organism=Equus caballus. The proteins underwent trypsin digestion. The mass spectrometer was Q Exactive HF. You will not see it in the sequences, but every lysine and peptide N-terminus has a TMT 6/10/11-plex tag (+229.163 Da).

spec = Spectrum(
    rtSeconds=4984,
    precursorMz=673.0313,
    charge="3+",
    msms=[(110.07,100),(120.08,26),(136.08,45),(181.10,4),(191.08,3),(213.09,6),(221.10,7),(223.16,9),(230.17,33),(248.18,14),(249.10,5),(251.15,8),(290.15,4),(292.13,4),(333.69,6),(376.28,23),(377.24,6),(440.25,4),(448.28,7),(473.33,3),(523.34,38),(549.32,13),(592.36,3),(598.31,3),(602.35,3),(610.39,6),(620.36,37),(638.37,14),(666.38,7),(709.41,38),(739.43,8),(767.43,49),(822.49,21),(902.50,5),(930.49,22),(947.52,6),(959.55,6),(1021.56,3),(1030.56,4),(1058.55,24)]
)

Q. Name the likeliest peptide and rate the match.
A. FATAFYQHLADFK (very high)

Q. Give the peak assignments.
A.
ion	m/z
imm. H	110.07
b5	767.43
imm. Y	136.08
y4	709.41
y2	523.34
b4	620.36
intact tag	230.17
imm. F	120.08
b7	1058.55
y1	376.28
b6	930.49
y5	822.49
y3	638.37
b3	549.32
int HL-28	223.16
a5	739.43
int HL	251.15
b2	448.28
y6	959.55
b1	377.24
a6	902.50
a7	1030.56
int YQ	292.13
a4	592.36
b8^2+	598.31
b4-18	602.35

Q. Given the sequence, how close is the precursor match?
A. The error is -7.6 ppm, given a calculated m/z of 673.0364.

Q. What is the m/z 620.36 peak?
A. Peak at m/z 620.36, assigned b4: the first 4 residues (FATA), charge 1+.

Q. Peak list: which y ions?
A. y1, y2, y3, y4, y5 and y6.